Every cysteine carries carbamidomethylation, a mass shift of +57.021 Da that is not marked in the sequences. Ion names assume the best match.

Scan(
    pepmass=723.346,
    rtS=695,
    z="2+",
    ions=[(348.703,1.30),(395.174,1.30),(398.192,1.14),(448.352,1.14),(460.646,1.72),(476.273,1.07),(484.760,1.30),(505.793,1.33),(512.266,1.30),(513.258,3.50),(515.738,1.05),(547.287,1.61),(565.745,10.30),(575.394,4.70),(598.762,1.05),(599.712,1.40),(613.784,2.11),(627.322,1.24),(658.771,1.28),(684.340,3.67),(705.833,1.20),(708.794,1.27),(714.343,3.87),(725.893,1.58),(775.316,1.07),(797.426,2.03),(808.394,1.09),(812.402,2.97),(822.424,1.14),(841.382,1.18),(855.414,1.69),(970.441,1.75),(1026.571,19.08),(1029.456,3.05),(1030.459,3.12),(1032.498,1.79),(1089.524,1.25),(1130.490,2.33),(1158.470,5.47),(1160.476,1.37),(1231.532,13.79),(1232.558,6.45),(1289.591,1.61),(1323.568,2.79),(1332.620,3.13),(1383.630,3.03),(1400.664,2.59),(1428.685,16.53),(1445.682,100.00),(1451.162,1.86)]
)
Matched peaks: y_5 at 547.287 | y_6 at 684.340 | y_7 at 812.402 | y_9 at 1029.456 | y_10 at 1130.490 | y_10++ at 565.745 | y_11 at 1231.532 | y_12 at 1332.620 | b_11 at 1158.470 | y_7-NH3++ at 398.192 | prec-H2O++ at 714.343 | prec at 1445.682 | y_9 isotope at 1030.459
Possible peptides:
1. LTTTGCQHSGDIR 99%
Mods: only the fixed ones; Theoretical neutral mass: 1444.6729 Da; Share of listed intensity explained: 61%; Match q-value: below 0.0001; Stretches of unproven order: G5-C6, S9-D11, I12-R13

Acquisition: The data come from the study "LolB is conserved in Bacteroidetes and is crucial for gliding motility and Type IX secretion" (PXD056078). In terms of species, the sample is from Flavobacterium johnsoniae. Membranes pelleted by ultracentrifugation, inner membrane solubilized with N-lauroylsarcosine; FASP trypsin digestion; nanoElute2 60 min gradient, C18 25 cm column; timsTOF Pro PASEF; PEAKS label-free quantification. Proteins were proteolysed with trypsin. Data acquired on timsTOF Pro.